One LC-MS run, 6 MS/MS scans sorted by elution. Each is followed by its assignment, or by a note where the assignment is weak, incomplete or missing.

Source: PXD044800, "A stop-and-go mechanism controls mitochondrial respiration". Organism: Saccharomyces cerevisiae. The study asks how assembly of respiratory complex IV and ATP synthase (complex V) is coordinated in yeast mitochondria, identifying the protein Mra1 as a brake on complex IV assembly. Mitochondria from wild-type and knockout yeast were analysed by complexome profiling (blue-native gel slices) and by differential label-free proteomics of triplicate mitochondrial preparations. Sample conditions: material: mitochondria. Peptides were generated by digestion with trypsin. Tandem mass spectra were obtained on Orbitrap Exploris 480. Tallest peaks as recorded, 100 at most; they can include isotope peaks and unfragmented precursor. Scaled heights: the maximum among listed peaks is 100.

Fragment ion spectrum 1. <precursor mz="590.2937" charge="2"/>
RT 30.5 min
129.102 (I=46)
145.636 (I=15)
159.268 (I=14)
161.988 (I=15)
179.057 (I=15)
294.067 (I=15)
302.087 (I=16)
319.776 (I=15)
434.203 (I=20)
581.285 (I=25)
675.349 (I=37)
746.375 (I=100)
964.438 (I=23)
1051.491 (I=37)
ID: KSW[+31.9898]AAGDAVSR
Conf.: low
Neutral mass: 1178.573 Da
Fragment matches: b3+ (434.203), precursor-H2O++ (581.285), y7+ (675.349), y8+ (746.375), y9+ (964.438), y10+ (1051.491)

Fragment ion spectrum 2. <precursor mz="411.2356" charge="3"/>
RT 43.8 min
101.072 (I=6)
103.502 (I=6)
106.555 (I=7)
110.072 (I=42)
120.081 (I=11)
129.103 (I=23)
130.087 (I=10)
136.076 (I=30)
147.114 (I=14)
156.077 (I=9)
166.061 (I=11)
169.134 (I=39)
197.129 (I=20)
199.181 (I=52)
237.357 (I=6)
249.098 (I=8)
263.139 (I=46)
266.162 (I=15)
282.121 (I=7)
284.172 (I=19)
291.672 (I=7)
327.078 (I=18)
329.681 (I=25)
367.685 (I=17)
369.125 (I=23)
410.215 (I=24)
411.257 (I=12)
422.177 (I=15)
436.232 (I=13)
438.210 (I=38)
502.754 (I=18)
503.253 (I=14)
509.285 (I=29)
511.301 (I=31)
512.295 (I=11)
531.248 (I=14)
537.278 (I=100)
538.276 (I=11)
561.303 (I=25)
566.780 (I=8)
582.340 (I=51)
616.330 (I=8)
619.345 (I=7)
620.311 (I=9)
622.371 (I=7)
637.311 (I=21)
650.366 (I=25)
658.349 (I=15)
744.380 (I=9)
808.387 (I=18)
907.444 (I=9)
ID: SH[+57.0215]GVVIAGGIHK
Conf.: low
Lower-ranked matches: [+57.0215]-SHGVVIAGGIHK (very low)
These differ only in where the modification sits.
Neutral mass: 1230.685 Da
Fragment matches under the best match: imm. H (110.072), y1-H2O+ (129.103), y1-NH3+ (130.087), y1+ (147.114), y2-H2O+ (266.162), b2+ (282.121), y2+ (284.172), y6++ (291.672), a4+ (410.215), b4+ (438.210), a5+ (509.285), y5+ (511.301), b5+ (537.278), b5+ iso1 (538.276), y6+ (582.340), a6+ (622.371), b6+ (650.366)

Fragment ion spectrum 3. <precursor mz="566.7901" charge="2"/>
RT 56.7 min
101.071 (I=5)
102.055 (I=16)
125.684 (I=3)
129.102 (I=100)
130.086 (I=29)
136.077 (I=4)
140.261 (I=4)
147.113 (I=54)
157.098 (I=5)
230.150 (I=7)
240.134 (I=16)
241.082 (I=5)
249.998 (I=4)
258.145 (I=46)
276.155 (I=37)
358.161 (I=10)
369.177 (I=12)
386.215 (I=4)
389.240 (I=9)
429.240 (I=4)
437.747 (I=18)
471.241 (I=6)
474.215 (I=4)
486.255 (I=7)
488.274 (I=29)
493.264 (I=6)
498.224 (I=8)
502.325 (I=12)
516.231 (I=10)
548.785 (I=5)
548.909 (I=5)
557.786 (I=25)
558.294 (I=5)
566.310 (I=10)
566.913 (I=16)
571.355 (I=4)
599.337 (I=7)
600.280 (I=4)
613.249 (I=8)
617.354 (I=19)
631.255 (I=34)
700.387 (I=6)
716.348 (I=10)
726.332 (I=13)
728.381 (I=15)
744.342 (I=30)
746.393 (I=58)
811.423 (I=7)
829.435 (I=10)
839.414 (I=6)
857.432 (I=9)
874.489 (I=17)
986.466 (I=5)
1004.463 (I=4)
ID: [+27.9949]-ETKEDLIEK
Conf.: fairly high
Mass error: -0.3 ppm | Cleavages seen: 8 of 8 | Neutral mass: 1131.566 Da | Residues whose order the peaks leave open: none
Fragment matches: imm. E (102.055), y1-H2O+ (129.102), y1-NH3+ (130.086), y1+ (147.113), internal TK (230.150), b2-H2O+ (241.082), y2-H2O+ (258.145), y2+ (276.155), internal EDL (358.161), b3-H2O+ (369.177), y3+ (389.240), y7++ (437.747), internal KEDL (486.255), y8++ (488.274), b4-H2O+ (498.224), y4+ (502.325), b4+ (516.231), precursor-H2O++ (557.786), y5-H2O+ (599.337), b5-H2O+ (613.249), y5+ (617.354), b5+ (631.255), a6+ (716.348), b6-H2O+ (726.332), y6-H2O+ (728.381), b6+ (744.342), y6+ (746.393), a7+ (829.435), b7-H2O+ (839.414), b7+ (857.432), y7+ (874.489), b8+ (986.466)

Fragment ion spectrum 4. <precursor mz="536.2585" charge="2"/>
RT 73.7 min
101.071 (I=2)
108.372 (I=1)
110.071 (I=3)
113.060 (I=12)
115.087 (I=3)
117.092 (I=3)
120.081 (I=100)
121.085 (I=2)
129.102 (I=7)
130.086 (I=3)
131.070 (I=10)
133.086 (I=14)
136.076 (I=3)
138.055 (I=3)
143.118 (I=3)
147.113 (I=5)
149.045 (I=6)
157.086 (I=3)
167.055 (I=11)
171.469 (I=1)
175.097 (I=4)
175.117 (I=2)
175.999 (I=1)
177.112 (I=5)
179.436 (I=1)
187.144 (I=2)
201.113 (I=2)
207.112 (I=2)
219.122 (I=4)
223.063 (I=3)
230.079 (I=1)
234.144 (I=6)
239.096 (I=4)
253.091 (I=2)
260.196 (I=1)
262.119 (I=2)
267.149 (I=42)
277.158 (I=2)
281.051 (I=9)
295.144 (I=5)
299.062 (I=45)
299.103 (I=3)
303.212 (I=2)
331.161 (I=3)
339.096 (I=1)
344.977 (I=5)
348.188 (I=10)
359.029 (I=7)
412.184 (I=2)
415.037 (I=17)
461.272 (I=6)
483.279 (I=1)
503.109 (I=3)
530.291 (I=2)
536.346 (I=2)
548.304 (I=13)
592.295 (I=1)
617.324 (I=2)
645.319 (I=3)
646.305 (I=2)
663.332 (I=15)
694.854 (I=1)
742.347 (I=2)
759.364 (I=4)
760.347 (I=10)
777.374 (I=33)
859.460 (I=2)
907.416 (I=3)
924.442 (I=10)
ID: FFNN[+0.9840]SLNSK
Conf.: high
Mass error: -0.8 ppm | Cleavages seen: 8 of 8 | Neutral mass: 1070.502 Da | Residues whose order the peaks leave open: none
Fragment matches: imm. F (120.081), imm. F iso1 (121.085), y1-H2O+ (129.102), y1-NH3+ (130.086), y1+ (147.113), internal NN[+0.9840] (230.079), y2+ (234.144), internal FN (262.119), a2+ (267.149), b2+ (295.144), y3-NH3+ (331.161), y3+ (348.188), y4+ (461.272), y5-H2O+ (530.291), y5+ (548.304), y6-H2O+ (645.319), y6-NH3+ (646.305), y6+ (663.332), y7-H2O+ (759.364), y7-NH3+ (760.347), y7+ (777.374), y8-NH3+ (907.416), y8+ (924.442)

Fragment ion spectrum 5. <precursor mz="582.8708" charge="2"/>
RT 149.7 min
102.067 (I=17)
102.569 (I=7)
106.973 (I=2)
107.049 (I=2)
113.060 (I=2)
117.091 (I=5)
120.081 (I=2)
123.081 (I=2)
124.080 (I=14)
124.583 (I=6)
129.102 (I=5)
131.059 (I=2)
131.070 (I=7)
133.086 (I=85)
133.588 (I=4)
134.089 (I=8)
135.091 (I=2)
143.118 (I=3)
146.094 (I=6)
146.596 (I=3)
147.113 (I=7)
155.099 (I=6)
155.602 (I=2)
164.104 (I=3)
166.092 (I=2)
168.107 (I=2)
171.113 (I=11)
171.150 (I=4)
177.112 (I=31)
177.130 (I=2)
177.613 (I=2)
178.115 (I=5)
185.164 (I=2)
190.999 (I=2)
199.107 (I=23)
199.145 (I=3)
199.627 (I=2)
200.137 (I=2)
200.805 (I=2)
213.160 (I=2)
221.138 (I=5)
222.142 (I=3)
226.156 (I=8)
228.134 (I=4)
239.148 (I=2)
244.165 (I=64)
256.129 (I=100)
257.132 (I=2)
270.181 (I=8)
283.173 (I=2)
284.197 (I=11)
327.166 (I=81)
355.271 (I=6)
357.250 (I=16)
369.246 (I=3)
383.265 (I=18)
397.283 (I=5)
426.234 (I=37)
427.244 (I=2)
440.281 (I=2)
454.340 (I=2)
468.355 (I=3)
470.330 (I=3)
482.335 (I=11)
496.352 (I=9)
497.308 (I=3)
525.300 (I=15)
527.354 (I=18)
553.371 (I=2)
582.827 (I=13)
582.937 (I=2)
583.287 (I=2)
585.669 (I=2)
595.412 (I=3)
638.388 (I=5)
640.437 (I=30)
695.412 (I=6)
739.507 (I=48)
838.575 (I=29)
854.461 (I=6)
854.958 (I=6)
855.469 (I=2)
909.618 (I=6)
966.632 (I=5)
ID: [+27.9949]-GLGAVVIGIIPK
Conf.: fairly high
Mass error: -0.6 ppm | Cleavages seen: 10 of 11 | Neutral mass: 1163.727 Da | Residues whose order the peaks leave open: G1-L2
Fragment matches: y1-H2O+ (129.102), y1+ (147.113), a2+ (171.113), internal VV-CO (171.150), internal VI-CO (185.164), b2+ (199.107), internal VV (199.145), internal VI (213.160), y2-H2O+ (226.156), a3+ (228.134), y2+ (244.165), b3+ (256.129), b3+ iso1 (257.132), internal AVV (270.181), internal IGI (284.197), b4+ (327.166), y3+ (357.250), internal VVIG (369.246), internal AVVI (383.265), internal IGII (397.283), b5+ (426.234), y4+ (470.330), a6+ (497.308), b6+ (525.300), y5+ (527.354), b7+ (638.388), y6+ (640.437), b8+ (695.412), y7+ (739.507), y8+ (838.575), y9+ (909.618), y10+ (966.632)

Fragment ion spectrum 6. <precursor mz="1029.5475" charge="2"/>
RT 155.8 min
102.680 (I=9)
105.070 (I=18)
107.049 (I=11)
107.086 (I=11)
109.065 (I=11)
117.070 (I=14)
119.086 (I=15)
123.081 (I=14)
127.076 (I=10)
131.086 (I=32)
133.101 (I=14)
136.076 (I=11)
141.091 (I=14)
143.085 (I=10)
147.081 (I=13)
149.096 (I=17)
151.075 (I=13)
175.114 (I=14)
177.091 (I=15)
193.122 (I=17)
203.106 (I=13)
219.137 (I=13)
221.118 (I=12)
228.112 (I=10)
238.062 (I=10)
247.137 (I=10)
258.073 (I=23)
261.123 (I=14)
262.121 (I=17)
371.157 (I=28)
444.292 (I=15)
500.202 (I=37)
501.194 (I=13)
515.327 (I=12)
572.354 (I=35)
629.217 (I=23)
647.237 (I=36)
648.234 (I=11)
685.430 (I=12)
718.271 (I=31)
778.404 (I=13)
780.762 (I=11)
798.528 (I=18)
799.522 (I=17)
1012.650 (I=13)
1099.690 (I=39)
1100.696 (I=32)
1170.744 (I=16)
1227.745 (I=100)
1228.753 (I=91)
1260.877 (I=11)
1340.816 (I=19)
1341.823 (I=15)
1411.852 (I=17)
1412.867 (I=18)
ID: [+27.9949]-DGGLEM[+15.9949]ALGASTLLLGAGVIR
Conf.: fairly high
Mass error: -1.1 ppm | Cleavages seen: 14 of 20 | Neutral mass: 2057.080 Da | Residues whose order the peaks leave open: D1-G3, T12-L13, G18-R21
Fragment matches: b3+ (258.073), b4+ (371.157), y4+ (444.292), b5+ (500.202), y5+ (515.327), y6+ (572.354), b6-H2O+ (629.217), b6+ (647.237), b6+ iso1 (648.234), y7+ (685.430), b7+ (718.271), y8+ (798.528), y10+ (1012.650), y11+ (1099.690), y11+ iso1 (1100.696), y12+ (1170.744), y13+ (1227.745), y13+ iso1 (1228.753), y14+ (1340.816), y14+ iso1 (1341.823), y15+ (1411.852), y15+ iso1 (1412.867)